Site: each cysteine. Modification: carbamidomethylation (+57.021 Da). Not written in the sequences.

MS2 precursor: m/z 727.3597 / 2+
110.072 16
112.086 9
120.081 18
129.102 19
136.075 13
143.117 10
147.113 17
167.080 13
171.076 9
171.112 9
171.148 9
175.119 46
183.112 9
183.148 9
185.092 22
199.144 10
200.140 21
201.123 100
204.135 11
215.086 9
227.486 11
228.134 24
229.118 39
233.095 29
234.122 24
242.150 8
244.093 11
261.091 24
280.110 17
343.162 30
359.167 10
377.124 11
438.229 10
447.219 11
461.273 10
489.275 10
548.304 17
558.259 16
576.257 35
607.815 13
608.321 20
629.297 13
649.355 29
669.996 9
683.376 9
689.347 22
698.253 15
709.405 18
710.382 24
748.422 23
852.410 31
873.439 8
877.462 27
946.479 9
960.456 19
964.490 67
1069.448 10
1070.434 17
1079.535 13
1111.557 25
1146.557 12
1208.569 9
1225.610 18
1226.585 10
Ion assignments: 147.113 y1 | 461.273 y4 | 548.304 y5 | 649.355 y6 | 748.422 y7 | 877.462 y8 | 964.490 y9 | 1111.557 y10 | 1225.610 y11 | 229.118 b2 | 343.162 b3 | 129.102 y1-H2O | 946.479 y9-H2O | 1208.569 y11-NH3 | 201.123 a2 | 120.081 Imm-F
ID: DINFSEVTSNSLK (very high, 99%)
Chemical formula: C62H100N16O24
Monoisotopic mass: 1452.7096 Da
Precursor mass error: -3.3 ppm
Cleavages seen: 9 of 12
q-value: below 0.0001
Source protein: Collagen alpha-1(XII) chain (COL12A1, F1N401)
Observed mass: 1452.705 Da
Further peaks fit a co-eluting peptide: EMLNLYIENEGK [z=2] - 204.135 y2 | 261.091 b2 | 447.219 y4 | 689.347 y6 | 852.410 y7 | 1079.535 y9

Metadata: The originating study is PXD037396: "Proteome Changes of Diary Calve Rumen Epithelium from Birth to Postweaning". The specimen is from Bos taurus. Recorded for this sample: strain: Holstein; material: rumen epithelium. Cleavage enzyme: trypsin. Instrument: Q Exactive HF; fragmentation: HCD.